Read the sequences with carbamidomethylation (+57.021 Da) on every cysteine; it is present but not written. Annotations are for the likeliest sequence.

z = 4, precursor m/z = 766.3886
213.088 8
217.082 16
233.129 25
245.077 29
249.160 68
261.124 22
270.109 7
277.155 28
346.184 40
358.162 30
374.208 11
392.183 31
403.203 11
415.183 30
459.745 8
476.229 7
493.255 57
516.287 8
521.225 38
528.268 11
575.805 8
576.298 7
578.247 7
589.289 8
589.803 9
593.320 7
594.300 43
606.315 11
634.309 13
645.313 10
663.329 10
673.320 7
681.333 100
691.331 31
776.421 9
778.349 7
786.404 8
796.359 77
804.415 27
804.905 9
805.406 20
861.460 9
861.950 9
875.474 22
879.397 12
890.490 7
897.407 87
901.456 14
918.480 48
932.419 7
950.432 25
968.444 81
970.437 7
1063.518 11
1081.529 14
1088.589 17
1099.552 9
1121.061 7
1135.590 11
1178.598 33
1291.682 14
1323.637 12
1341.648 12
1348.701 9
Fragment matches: y3 +GNR = 346.184 | y4 +F = 493.255 | y5 +T = 594.300 | y6 +S = 681.333 | y7 +D = 796.359 | y8 +T = 897.407 | y9 +A = 968.444 | y10 +I = 1081.529 | y12 +PY = 1341.648 | b2 +YL = 277.155 | b3 +D = 392.183 | b4 +E = 521.225 | b5 +I = 634.309 | b6 +G = 691.331 | b7 +I = 804.415 | b14 2+ = 804.905 | y4-NH3 = 476.229 | y7-H2O = 778.349 | y8-H2O = 879.397 | y9-H2O = 950.432 | y10-H2O = 1063.518 | y12-H2O = 1323.637 | y20-H2O 2+ = 1121.061 | b6-H2O = 673.320 | b7-H2O = 786.404 | a2 = 249.160 | a5 = 606.315 | a7 = 776.421 | int. PD = 213.088 | int. TD = 217.082 | int. PY-CO = 233.129 | int. DE = 245.077 | int. PY = 261.124 | int. LDE = 358.162 | int. LPY = 374.208 | int. DEIG = 415.183
Candidate: YLDEIGIPDLGK[Carbamyl]HNLPYIATDSTFGNR - 70%

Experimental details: Taxon: Methanococcus maripaludis. Sample conditions: strain: JJ (DSM 2067); genome: CP026606; material: cells; medium: McSe medium. Proteolytic enzyme: trypsin. Tandem mass spectra were obtained on Q Exactive by means of HCD fragmentation.